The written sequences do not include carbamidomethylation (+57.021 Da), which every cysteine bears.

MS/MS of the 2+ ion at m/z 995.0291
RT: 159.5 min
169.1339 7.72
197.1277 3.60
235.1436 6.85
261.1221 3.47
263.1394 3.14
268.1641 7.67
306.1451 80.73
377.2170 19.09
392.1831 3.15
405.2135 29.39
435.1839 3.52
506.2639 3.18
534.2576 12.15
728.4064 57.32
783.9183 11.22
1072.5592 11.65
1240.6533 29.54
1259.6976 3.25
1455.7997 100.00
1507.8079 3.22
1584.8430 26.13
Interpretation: AAYVEPVDDKTLLENAIK
Assignment confidence: 60%
Runners-up: none in contention
Measured neutral mass: 1988.044 Da
Identified fragments: y13 at 1455.7997; b3 at 306.1451; y13^2 at 728.4064; b4 at 405.2135; y14 at 1584.8430; a4 at 377.2170; b5 at 534.2576; y14-18^2 at 783.9183; int PV-28 at 169.1339; int YV-28 at 235.1436; int PV at 197.1277; y11 at 1259.6976; a5 at 506.2639; int YVE at 392.1831; int YV at 263.1394

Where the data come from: Source species: Pseudomonas putida KT2440. Conditions of this sample: strain: PaW85 (KT2440 isogenic); material: whole cells; genotype: wild type; medium: M9 glucose + casamino acids; time: mid-log phase. Proteins were subjected to digestion with trypsin. The mass spectrometer was LTQ Orbitrap XL.